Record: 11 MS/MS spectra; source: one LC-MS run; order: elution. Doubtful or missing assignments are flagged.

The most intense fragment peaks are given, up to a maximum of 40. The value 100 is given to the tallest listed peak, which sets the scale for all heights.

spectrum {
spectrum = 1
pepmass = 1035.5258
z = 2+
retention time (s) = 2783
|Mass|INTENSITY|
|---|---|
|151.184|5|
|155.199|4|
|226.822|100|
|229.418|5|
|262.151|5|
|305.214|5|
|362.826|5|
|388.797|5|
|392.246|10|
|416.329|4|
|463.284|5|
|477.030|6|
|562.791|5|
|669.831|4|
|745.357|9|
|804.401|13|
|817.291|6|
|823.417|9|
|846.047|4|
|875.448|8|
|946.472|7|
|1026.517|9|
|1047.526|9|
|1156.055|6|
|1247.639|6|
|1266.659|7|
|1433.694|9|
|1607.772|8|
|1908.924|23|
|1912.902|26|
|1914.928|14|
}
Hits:
#1 (+304.21)-SASSGETVTAAPASGMVSR	almost certain, 99%
Peak annotations: y2 = 262.151 | whole tag = 305.214 | b1 = 392.246 | b2 = 463.284 | y8 = 804.401 | b6 = 823.417 | y9 = 875.448 | y10 = 946.472 | p-18^2 = 1026.517 | y11 = 1047.526 | y13 = 1247.639 | b11 = 1266.659 | y15 = 1433.694 | y17 = 1607.772

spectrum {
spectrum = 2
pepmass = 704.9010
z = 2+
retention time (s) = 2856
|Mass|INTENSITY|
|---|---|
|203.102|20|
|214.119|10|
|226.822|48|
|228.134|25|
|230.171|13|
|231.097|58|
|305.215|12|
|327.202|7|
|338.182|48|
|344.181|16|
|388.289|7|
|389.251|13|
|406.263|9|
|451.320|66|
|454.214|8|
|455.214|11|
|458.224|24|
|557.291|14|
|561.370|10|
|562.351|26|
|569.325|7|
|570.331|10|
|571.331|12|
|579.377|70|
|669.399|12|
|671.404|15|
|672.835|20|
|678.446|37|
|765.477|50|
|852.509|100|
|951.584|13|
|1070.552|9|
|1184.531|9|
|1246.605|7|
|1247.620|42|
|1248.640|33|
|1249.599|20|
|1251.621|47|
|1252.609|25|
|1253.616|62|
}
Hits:
#1 TELNVSSVQK(+304.21)	almost certain, 99%
Peak annotations: a2 = 203.102 | internal NV = 214.119 | internal LN = 228.134 | b2 = 231.097 | whole tag = 305.215 | internal LNV = 327.202 | b3 = 344.181 | y1 = 451.320 | b4 = 458.224 | b5 = 557.291 | y2-18 = 561.370 | y2-17 = 562.351 | y2 = 579.377 | y3 = 678.446 | y4 = 765.477 | y5 = 852.509 | y6 = 951.584

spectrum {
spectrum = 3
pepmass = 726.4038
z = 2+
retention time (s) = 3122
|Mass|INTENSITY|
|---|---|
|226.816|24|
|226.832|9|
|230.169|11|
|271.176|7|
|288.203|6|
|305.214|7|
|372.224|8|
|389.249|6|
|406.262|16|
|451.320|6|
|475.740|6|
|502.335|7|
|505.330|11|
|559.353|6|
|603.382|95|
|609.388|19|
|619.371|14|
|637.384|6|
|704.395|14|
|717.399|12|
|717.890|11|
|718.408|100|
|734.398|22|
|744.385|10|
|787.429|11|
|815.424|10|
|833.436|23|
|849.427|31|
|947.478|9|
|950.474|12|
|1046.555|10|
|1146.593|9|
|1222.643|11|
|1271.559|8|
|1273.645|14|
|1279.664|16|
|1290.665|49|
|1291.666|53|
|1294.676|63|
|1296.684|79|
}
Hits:
#1 (+304.21)-TVNN(+0.98)DTLTIR	almost certain, 99%
Peak annotations: y2-17 = 271.176 | y2 = 288.203 | whole tag = 305.214 | y3-17 = 372.224 | y3 = 389.249 | b1 = 406.262 | y4 = 502.335 | b2 = 505.330 | y5 = 603.382 | b3 = 619.371 | p-18^2 = 717.399 | p-17^2 = 717.890 | y6 = 718.408 | b4 = 734.398 | y7-18 = 815.424 | y7 = 833.436 | b5 = 849.427 | y8 = 947.478 | b6 = 950.474 | y9 = 1046.555 | b8-18 = 1146.593

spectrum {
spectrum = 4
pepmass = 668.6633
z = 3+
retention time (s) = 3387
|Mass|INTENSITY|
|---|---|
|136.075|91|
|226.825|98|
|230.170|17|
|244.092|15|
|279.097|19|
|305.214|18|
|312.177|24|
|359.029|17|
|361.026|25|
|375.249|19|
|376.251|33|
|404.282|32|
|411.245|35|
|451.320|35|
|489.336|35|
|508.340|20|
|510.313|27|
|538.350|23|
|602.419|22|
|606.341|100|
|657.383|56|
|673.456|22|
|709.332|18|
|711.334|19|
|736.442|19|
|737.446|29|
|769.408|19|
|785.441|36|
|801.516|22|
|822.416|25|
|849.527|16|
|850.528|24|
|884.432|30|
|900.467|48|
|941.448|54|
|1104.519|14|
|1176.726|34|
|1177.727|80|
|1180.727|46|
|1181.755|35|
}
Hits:
#1 (+304.21)-VSDYDGYN(+0.98)QFVVHR	highly likely, 95%
Peak annotations: imm(Y) = 136.075 | internal N(+0.98)Q = 244.092 | internal DY = 279.097 | whole tag = 305.214 | y2 = 312.177 | b1 = 404.282 | y3 = 411.245 | y4 = 510.313 | b3 = 606.341 | y5 = 657.383 | b4 = 769.408 | y6 = 785.441 | b5 = 884.432 | y7 = 900.467 | b6 = 941.448 | b7 = 1104.519

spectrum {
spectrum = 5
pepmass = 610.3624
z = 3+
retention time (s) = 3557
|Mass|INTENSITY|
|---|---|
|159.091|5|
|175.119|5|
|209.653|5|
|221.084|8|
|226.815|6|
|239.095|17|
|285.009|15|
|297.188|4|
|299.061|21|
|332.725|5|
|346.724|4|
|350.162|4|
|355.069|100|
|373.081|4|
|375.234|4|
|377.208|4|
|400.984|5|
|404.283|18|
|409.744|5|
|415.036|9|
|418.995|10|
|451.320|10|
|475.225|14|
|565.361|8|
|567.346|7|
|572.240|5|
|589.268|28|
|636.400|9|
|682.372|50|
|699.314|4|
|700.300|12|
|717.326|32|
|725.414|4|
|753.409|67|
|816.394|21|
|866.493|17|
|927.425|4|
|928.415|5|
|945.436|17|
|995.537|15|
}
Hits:
#1 (+304.21)-LFDRLWQNK(+304.21) with an M+1 precursor	less likely, 20%
#2 (+304.21)-LFIRTGDVDGK(+304.21)	less likely, 5%
Different peptides fit this precursor.
Peak annotations, assuming the first: imm(W) = 159.091 | b4-18^2 = 409.744 | y1 = 451.320 | b2 = 565.361

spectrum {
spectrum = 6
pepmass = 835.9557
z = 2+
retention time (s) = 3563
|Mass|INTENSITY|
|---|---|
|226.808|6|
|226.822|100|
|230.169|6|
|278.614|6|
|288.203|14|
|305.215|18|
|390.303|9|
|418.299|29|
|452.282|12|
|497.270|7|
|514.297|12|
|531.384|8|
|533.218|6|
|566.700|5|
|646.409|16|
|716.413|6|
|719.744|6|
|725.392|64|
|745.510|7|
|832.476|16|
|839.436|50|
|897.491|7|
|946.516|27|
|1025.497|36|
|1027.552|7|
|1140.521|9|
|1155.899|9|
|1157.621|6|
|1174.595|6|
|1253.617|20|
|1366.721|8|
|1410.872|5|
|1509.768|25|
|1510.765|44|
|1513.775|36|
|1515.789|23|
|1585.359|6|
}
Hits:
#1 (+304.21)-IIDAN(+0.98)NPNPELR	almost certain, 99%
Peak annotations: y2 = 288.203 | whole tag = 305.215 | a1 = 390.303 | b1 = 418.299 | y4-17 = 497.270 | y4 = 514.297 | b2 = 531.384 | b3 = 646.409 | y6 = 725.392 | b5 = 832.476 | y7 = 839.436 | b6 = 946.516 | y9 = 1025.497 | y10 = 1140.521 | b8 = 1157.621 | y11 = 1253.617

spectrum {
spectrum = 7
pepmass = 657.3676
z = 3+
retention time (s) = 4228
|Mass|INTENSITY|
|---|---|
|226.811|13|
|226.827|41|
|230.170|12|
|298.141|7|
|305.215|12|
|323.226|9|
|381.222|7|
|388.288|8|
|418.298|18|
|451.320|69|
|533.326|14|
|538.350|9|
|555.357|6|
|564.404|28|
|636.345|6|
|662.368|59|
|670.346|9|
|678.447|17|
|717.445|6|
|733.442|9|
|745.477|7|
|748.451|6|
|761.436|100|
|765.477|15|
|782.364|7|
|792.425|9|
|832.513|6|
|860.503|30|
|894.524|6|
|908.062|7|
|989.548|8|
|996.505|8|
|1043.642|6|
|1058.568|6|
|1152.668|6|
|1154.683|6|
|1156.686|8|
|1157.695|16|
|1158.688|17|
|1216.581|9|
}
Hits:
#1 (+304.21)-IDQ(+0.98)VVESESNLK(+304.21)	almost certain, 99%
Peak annotations: whole tag = 305.215 | b1 = 418.298 | y1 = 451.320 | b2 = 533.326 | y2 = 564.404 | b3 = 662.368 | y3 = 678.447 | a4 = 733.442 | y4-17 = 748.451 | b4 = 761.436 | y4 = 765.477 | a5 = 832.513 | b5 = 860.503 | y5 = 894.524 | b6 = 989.548 | b7-18 = 1058.568

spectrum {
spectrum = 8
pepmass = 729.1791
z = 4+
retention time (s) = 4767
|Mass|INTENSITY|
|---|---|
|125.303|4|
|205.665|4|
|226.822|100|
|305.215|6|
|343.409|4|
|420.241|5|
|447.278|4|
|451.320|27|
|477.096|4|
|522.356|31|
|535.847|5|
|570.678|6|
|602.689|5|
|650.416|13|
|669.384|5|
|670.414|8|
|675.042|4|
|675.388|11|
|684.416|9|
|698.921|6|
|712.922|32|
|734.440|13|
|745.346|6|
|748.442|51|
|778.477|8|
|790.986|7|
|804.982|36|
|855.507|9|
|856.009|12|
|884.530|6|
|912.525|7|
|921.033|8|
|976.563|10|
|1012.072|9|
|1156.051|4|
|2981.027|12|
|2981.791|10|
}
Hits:
#1 (+304.21)-K(+304.21)GYIN(-17.03)SLGALTGGQALQQAK(+304.21)	more likely than not, 70%
Peak annotations: whole tag = 305.215 | y1 = 451.320 | y2 = 522.356 | b4^2 = 535.847 | y3 = 650.416 | b7^2 = 684.416 | b8^2 = 712.922 | b9^2 = 748.442 | y4 = 778.477 | b10^2 = 804.982 | b11^2 = 855.507 | b11^2+i = 856.009 | b13^2 = 912.525 | b14^2 = 976.563 | b15^2 = 1012.072

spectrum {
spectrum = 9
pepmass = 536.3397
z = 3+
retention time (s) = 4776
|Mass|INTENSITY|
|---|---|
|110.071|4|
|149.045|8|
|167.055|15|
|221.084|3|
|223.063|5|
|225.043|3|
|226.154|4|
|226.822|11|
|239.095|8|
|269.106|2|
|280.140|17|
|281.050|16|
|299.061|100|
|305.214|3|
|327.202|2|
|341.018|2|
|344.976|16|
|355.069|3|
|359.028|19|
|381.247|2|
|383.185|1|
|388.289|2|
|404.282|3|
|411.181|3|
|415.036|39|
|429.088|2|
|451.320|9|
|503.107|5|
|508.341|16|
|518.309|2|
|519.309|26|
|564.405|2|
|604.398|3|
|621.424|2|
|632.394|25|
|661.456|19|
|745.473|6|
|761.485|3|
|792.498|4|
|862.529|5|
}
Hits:
#1 (+304.21)-VDIITGT(-18.01)LGK(+304.21)	more likely than not, 75%
#2 (+304.21)-VDIIT(-18.01)GTLGK(+304.21)	less likely, 15%
These differ only in where the modification sits.
Peak annotations, assuming the first: whole tag = 305.214 | y5^2 = 381.247 | b1 = 404.282 | y1 = 451.320 | y2 = 508.341 | b2 = 519.309 | a3 = 604.398 | y3 = 621.424 | b3 = 632.394 | b4 = 745.473 | y5 = 761.485 | y6 = 862.529

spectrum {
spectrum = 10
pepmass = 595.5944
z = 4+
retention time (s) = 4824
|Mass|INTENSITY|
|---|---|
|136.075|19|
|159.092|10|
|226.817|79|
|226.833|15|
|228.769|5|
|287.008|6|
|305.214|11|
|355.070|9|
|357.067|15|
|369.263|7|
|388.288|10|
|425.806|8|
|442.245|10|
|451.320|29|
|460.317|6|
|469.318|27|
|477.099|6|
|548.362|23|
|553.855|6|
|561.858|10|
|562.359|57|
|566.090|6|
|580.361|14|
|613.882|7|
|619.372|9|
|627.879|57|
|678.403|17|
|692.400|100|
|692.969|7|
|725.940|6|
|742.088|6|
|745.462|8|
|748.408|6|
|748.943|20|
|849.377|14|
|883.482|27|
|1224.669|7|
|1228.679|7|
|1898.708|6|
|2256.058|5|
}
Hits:
#1 (+304.21)-K(+304.21)ISWMEIYT(-18.01)GEK(+304.21)	more likely than not, 80%
Peak annotations: imm(Y) = 136.075 | imm(W) = 159.092 | whole tag = 305.214 | b1^2 = 369.263 | b2^2 = 425.806 | y5^2 = 442.245 | y1 = 451.320 | b3-18^2 = 460.317 | b3^2 = 469.318 | b4^2 = 562.359 | y2 = 580.361 | y3-18 = 619.372 | b5^2 = 627.879 | b6^2 = 692.400 | b7^2 = 748.943 | y5 = 883.482

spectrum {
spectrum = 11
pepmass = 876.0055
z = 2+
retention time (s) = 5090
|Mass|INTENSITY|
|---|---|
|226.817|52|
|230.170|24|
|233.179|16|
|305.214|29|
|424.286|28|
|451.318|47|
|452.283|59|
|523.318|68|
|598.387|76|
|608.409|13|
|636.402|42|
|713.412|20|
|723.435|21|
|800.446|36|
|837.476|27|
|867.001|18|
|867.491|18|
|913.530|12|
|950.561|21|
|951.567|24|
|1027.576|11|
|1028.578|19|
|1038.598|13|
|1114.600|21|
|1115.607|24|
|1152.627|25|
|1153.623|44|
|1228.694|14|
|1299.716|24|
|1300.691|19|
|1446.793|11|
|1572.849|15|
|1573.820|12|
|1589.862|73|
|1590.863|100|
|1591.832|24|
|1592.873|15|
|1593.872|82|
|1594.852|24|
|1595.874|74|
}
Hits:
#1 (+304.21)-FALSNLSDFK(+304.21) with an M+1 precursor	almost certain, 99%
Peak annotations: whole tag = 305.214 | a1 = 424.286 | y1 = 451.318 | b1 = 452.283 | b2 = 523.318 | y2 = 598.387 | a3 = 608.409 | b3 = 636.402 | y3 = 713.412 | b4 = 723.435 | y4 = 800.446 | b5 = 837.476 | y5 = 913.530 | b6 = 950.561 | b6+i = 951.567 | y6 = 1027.576 | y6+i = 1028.578 | y7 = 1114.600 | y7+i = 1115.607 | b8 = 1152.627 | b8+i = 1153.623

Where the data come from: The proteins had been digested by trypsin. The instrument in this experiment was Orbitrap Fusion Lumos.